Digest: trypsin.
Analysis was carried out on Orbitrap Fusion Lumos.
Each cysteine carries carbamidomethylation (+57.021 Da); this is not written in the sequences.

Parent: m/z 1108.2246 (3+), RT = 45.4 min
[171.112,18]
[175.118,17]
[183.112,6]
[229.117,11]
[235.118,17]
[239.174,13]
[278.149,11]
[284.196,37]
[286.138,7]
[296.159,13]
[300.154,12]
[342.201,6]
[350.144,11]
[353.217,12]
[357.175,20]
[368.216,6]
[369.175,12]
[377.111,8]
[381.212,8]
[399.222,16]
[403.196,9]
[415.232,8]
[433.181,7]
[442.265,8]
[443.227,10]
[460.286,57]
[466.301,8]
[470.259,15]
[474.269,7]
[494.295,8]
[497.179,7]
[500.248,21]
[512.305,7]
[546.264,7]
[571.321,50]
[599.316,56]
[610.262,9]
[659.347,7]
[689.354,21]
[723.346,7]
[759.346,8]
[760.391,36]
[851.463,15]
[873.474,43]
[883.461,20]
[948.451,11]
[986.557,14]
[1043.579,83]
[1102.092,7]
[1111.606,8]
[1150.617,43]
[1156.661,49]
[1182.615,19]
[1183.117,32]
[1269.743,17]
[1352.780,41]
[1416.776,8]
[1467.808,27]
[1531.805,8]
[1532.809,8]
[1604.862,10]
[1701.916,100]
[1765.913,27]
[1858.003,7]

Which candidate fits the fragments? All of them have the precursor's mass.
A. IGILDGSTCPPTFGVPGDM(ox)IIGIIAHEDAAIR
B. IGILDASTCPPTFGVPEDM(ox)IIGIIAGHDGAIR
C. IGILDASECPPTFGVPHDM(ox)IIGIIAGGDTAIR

Select C (IGILDASECPPTFGVPHDM(ox)IIGIIAGGDTAIR). How many b and y ions match? 4 for A, 4 for B and 17 for C.

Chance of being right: 0.98
Fragment matches:
171.112,b2
175.118,y1
278.149,int(PPT-H2O)
284.196,b3
296.159,int(PPT)
300.154,int(LDA)
342.201,int(ILD)
350.144,int(PHD)
377.111,int(SEC)
399.222,int(GILD)
403.196,int(PTFG)
443.227,int(PPTF)
460.286,y4
494.295,b5-H2O
497.179,int(PHDM(ox))
500.248,int(PPTFG)
512.305,b5
599.316,int(PPTFGV)
610.262,int(PHDM(ox)I)
689.354,y7
723.346,int(PHDM(ox)II)
760.391,y8
851.463,y17-CH4SO++
873.474,y9
883.461,y17++
986.557,y10
1043.579,y11
1150.617,y23-CH4SO++
1156.661,y12
1182.615,y23++
1183.117,y23++ isotope
1269.743,y13
1352.780,y14-CH4SO
1416.776,y14
1467.808,y15-CH4SO
1531.805,y15
1532.809,y15 isotope
1604.862,y16-CH4SO
1701.916,y17-CH4SO
1765.913,y17
1858.003,y19-CH4SO